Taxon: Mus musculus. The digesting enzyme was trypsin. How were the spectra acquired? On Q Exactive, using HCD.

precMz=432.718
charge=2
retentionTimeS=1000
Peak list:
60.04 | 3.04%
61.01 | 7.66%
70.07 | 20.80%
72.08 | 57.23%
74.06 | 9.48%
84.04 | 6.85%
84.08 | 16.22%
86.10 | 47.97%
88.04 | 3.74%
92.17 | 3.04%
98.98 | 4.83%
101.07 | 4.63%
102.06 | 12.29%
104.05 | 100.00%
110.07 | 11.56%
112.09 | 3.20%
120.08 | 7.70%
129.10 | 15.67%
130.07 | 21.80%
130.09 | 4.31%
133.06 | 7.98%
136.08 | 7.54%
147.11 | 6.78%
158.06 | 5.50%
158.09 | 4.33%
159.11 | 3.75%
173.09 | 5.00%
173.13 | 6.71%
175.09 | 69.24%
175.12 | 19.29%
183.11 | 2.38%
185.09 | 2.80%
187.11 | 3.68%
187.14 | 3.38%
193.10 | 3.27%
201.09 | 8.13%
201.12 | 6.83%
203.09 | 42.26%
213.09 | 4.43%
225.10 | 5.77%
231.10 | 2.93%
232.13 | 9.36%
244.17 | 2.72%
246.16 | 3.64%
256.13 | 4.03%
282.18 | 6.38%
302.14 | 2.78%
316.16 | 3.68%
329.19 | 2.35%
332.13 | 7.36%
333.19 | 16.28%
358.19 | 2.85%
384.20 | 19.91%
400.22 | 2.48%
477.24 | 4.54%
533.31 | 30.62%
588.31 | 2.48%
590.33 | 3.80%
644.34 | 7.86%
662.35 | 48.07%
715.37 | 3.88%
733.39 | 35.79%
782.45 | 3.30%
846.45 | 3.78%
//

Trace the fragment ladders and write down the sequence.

The precursor at m/z 432.718 with charge 2+ has a neutral mass of 863.421 Da.

y fragments, read from the C-terminus, starting with one water and one proton (19.018):
y1 175.12: +156.10 = R
y2 246.16: +71.04 = A
y3 333.19: +87.03 = S
y5 533.31: +200.12 = a gap (could be L/I + S, or T + V, in either order)
y6 662.35: +129.04 = E
y7 733.39: +71.04 = A
MH+ minus the last y ion: 131.04 = M

With a proton (1.007) as the starting point, the b ladder from the N-terminus reads:
b2 203.09: +202.08 = a gap (could be A + M, or T + T, in either order)
b3 332.13: +129.04 = E

What the steps support is MAE(200.12 Da)SAR; they leave the rest open.

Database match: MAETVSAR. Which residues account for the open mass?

TV weighs 200.116, for the gap of 200.12.
Whole peptide: calculated 863.417 Da, measured 863.421.

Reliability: 0.99
Identified fragments: 60.04 -> imm S; 72.08 -> imm V; 74.06 -> imm T; 84.04 -> imm E-H2O; 102.06 -> imm E; 104.05 -> imm M; 112.09 -> imm R-NH3; 158.09 -> y1-NH3; 159.11 -> int VS-CO; 173.09 -> int AE-CO; 173.13 -> int TV-CO; 175.09 -> a2; 175.12 -> y1; 183.11 -> int TV-H2O; 187.11 -> int VS; 201.09 -> int AE; 201.12 -> int TV; 203.09 -> b2; 213.09 -> int ET-H2O; 231.10 -> int ET; 246.16 -> y2; 302.14 -> int AET; 316.16 -> y3-NH3; 332.13 -> b3; 333.19 -> y3; 358.19 -> y7-H2O++; 533.31 -> y5; 644.34 -> y6-H2O; 662.35 -> y6; 715.37 -> y7-H2O; 733.39 -> y7